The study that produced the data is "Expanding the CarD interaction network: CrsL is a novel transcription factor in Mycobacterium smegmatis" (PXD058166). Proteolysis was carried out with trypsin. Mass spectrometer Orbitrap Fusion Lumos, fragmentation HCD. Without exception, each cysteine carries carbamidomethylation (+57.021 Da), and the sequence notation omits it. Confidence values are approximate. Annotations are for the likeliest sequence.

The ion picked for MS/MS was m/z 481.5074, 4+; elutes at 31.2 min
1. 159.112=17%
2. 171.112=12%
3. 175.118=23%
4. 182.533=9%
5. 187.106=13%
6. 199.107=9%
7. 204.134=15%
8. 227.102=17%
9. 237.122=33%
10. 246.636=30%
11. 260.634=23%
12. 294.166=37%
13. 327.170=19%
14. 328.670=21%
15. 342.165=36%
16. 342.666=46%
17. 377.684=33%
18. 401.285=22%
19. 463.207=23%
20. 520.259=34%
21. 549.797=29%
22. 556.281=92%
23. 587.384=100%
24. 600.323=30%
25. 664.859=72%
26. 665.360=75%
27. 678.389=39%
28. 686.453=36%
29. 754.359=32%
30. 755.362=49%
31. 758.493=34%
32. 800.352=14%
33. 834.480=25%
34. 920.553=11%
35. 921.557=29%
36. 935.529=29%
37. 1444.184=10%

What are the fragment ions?
mz,ion
175.118,y1
678.389,y5
834.480,y7
935.529,y8
549.797,y9++
600.323,y10++
199.107,b2
556.281,b5
327.170,b6++
754.359,b14++
171.112,a2

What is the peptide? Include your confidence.
TPRSNPATYTGVFDKIR (confidence 99%)
Probably co-isolated: RHPEYAVSVLLR (3+), giving b2 294.166, y3 401.285, b4 520.259, y5 587.384, y6 686.453, y8 920.553